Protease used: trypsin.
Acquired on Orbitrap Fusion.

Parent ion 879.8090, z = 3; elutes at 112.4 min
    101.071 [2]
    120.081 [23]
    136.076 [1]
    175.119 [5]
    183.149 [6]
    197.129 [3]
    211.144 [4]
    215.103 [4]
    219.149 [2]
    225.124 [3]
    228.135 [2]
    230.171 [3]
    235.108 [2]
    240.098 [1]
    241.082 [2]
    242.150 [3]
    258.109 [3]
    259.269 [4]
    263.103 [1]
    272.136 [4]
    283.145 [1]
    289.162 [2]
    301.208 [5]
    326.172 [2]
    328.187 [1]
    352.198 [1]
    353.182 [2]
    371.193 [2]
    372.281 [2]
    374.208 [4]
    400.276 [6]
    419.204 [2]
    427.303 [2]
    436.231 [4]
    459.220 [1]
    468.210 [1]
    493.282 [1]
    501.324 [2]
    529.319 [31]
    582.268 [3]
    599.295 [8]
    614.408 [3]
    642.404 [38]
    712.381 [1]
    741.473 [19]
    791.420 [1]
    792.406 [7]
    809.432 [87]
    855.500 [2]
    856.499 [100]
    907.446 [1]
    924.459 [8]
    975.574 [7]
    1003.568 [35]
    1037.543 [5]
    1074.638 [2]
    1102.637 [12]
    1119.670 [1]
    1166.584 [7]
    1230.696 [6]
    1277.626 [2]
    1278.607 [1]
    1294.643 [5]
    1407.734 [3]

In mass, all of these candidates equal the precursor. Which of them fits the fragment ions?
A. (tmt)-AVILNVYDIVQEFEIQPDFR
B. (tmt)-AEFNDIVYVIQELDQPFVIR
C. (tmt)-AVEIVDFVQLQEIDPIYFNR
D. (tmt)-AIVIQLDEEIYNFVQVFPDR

C = (tmt)-AVEIVDFVQLQEIDPIYFNR. For the b and y ions, the match counts are 3 for A, 2 for B, 20 for C and 2 for D.

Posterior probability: 99%
Explained peaks:
y1 +R 175.119
y2 +N 289.162
y3 +F 436.231
y4 +Y 599.295
y5 +I 712.381
y6 +P 809.432
y7 +D 924.459
y8 +I 1037.543
y9 +E 1166.584
y10 +Q 1294.643
y11 +L 1407.734
b1 +(tmt)-A 301.208
b2 +V 400.276
b3 +E 529.319
b4 +I 642.404
b5 +V 741.473
b6 +D 856.499
b7 +F 1003.568
b8 +V 1102.637
b9 +Q 1230.696
y2-NH3 272.136
y3-NH3 419.204
y4-NH3 582.268
y6-NH3 792.406
y10-NH3 1277.626
a2 372.281
a3 501.324
a4 614.408
a7 975.574
a8 1074.638
internal-PI-CO 183.149
internal-PI 211.144
internal-VD 215.103
internal-VQ 228.135
internal-DF-CO 235.108
internal-QE-H2O 240.098
internal-QL 242.150
internal-QE 258.109
internal-DF 263.103
internal-IDP 326.172
internal-IVD 328.187
internal-LQE-H2O 353.182
internal-LQE 371.193
internal-PIY 374.208
immonium Q 101.071
immonium F 120.081
immonium Y 136.076
tag ion 230.171